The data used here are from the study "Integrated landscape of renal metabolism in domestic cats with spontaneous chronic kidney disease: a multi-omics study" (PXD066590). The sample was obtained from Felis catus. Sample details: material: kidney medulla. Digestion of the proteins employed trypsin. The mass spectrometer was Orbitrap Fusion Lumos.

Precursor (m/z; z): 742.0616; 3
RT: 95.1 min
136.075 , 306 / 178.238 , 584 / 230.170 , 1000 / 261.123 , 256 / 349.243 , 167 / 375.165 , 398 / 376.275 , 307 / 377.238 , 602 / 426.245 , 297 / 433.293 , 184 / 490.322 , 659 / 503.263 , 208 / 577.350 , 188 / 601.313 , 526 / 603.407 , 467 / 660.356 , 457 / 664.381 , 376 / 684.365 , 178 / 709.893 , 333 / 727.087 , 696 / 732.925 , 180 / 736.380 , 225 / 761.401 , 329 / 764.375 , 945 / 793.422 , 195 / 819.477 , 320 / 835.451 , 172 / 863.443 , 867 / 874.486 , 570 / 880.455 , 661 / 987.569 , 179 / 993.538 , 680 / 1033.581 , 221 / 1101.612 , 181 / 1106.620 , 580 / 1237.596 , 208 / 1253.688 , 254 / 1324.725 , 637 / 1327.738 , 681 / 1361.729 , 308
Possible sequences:
#1 (tmt)-GQEGYVPYNILTPHPGPR, probability 0.99
Mods: a TMT 6/10/11-plex tag on the N-terminus | Theoretical neutral mass: 2223.1639 Da | Matched intensity: 42% | Backbone bonds with an ion: 9 of 17 | From protein: SH3 domain-containing protein (EPS8L1, A0ABI8ARU6) | Position in protein: 590-607 | Taxon: Felis catus | Precursor neutral mass: 2223.163 Da
Annotated peaks:
m/z 136.075: imm(Y)
m/z 230.170: cleaved tag
m/z 375.165: int(PYN)
m/z 426.245: y4
m/z 601.313: b4
m/z 660.356: y6
m/z 736.380: precursor-NH3³⁺
m/z 761.401: y7
m/z 764.375: b5
m/z 835.451: a6
m/z 863.443: b6
m/z 874.486: y8
m/z 987.569: y9
m/z 1101.612: y10
m/z 1237.596: b9
m/z 1361.729: y12
Likely interfering peptide: (tmt)-FLLSESGSGK(tmt)/2 at m/z 741.93, with y1 376.275, y2 433.293, b2 490.322, y4 577.350, b3 603.407, y5 664.381, y6 793.422, b5 819.477, y7 880.455, y8 993.538, y9 1106.620